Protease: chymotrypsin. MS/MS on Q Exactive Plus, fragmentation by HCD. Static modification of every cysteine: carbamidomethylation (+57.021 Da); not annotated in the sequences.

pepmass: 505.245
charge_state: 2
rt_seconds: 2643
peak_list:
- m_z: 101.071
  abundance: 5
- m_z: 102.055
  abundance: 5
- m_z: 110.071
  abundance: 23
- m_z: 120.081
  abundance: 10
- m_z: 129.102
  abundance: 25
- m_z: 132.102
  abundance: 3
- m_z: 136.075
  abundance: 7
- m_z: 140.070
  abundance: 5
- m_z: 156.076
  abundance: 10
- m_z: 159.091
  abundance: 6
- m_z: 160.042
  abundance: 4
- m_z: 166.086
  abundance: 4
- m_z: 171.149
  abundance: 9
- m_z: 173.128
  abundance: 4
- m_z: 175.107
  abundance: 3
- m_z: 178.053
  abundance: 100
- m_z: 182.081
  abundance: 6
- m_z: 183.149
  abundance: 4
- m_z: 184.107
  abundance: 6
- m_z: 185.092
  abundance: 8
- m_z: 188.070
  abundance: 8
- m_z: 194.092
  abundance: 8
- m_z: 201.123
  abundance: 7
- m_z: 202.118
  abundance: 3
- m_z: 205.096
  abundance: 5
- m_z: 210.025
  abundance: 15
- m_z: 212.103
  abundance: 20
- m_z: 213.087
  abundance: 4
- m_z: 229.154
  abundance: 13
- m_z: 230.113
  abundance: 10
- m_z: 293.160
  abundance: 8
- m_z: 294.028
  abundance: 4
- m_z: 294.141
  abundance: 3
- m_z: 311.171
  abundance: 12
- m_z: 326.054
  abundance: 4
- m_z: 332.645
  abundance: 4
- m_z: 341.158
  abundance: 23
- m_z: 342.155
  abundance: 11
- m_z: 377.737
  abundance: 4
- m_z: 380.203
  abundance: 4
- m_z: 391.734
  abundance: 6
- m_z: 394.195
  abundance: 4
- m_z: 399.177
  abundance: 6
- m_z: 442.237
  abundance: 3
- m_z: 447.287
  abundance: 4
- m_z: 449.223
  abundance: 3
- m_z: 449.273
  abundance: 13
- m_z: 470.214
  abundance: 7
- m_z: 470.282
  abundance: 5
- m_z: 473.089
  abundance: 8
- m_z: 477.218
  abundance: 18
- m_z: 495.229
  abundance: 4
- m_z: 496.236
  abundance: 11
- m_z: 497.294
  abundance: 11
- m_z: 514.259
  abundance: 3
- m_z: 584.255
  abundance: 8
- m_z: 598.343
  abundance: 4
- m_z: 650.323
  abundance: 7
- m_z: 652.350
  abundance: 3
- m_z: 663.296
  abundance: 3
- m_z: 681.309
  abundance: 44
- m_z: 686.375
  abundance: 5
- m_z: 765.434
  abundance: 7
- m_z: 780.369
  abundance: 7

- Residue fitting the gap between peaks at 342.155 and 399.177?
  Gap of 57.022 observed, consistent with residue mass 57.021 for glycine (G).

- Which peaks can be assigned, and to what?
  205.096,y1 +W
342.155,y2 +H
399.177,y3 +G
470.214,y4 +A
584.255,y5 +N
681.309,y6 +P
341.158,y6^2
230.113,b2 +QT
332.645,y6-17^2
212.103,b2-18
213.087,b2-17
311.171,b3-18
650.323,b7-18
394.195,b8-18^2
101.071,a1
202.118,a2
496.236,parent-18^2
477.218,int. PNAGH
110.071,immonium H
159.091,immonium W

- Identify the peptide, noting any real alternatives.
  QTVPNAGHW (99%)

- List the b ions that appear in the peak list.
  b2.

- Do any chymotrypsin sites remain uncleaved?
  No site was missed.